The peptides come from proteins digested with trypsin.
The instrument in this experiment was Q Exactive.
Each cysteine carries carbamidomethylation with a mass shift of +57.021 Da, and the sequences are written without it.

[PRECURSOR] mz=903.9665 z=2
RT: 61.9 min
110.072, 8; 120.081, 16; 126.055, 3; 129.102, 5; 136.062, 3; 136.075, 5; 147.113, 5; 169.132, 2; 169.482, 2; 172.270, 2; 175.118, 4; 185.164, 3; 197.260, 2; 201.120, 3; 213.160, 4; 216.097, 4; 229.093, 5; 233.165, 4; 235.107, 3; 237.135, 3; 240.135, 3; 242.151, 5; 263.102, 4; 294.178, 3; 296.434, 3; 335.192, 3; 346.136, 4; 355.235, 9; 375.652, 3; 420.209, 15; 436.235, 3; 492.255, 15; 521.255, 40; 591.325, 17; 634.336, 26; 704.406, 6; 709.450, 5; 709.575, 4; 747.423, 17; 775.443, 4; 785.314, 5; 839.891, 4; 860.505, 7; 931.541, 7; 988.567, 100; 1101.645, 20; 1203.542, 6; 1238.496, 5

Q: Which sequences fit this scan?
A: FDTNNNIGAIIITGSEK
Chance of being right: 0.99

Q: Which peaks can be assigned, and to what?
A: 120.081 = imm. F | 129.102 = y1-H2O | 147.113 = y1 | 216.097 = int TN | 229.093 = int NN | 235.107 = a2 | 242.151 = int IGA | 263.102 = b2 | 346.136 = b3-H2O | 355.235 = int IGAI | 420.209 = y4 | 521.255 = y5 | 634.336 = y6 | 747.423 = y7 | 860.505 = y8 | 931.541 = y9 | 988.567 = y10 | 1101.645 = y11

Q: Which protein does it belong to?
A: Probable enoyl-CoA hydratase, mitochondrial (409150, A0A7M7G0I9), residues 82 to 98.

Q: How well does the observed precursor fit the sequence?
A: Since the calculated m/z is 903.9652, the error works out to +1.4 ppm.